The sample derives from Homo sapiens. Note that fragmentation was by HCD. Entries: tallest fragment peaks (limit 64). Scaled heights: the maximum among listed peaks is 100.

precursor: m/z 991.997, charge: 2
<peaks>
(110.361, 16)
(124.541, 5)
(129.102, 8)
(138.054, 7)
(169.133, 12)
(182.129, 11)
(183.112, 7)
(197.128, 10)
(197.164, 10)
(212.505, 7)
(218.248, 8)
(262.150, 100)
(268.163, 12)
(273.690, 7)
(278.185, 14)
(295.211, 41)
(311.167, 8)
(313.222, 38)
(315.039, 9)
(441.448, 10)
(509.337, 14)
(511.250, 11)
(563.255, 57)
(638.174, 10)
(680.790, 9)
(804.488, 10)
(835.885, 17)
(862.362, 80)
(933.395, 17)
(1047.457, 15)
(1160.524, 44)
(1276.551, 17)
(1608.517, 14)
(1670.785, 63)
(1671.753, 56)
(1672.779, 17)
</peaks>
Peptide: KAIPVAQDLNAPSDWDSR
How sure: 90%
Competing matches: nothing close
Modifications: none; Molecular formula: C86H135N25O29; Share of listed intensity explained: 69%; Cleavages seen: 8 of 17; Protein match: Osteopontin (SPP1, P10451); Protein's organism: Homo sapiens; Measured neutral mass: 1981.979 Da; Residues whose order the peaks leave open: K1-I3, P4-V5, A6-D8, P12-D14, W15-D16, S17-R18
What each peak is:
<peaks>
(110.361, 16) <?>
(124.541, 5) <?>
(129.102, 8) <?>
(138.054, 7) <?>
(169.133, 12) <internal PV-CO>
(182.129, 11) <b2-H2O>
(183.112, 7) <b2-NH3>
(197.128, 10) <internal PV>
(197.164, 10) <?>
(212.505, 7) <?>
(218.248, 8) <?>
(262.150, 100) <y2>
(268.163, 12) <internal PVA>
(273.690, 7) <?>
(278.185, 14) <?>
(295.211, 41) <b3-H2O>
(311.167, 8) <?>
(313.222, 38) <b3>
(315.039, 9) <?>
(441.448, 10) <?>
(509.337, 14) <b5>
(511.250, 11) <internal PVAQD>
(563.255, 57) <y4>
(638.174, 10) <?>
(680.790, 9) <?>
(804.488, 10) <?>
(835.885, 17) <y15^2+>
(862.362, 80) <y7>
(933.395, 17) <y8>
(1047.457, 15) <y9>
(1160.524, 44) <y10>
(1276.551, 17) <?>
(1608.517, 14) <?>
(1670.785, 63) <y15>
(1671.753, 56) <?>
(1672.779, 17) <?>
</peaks>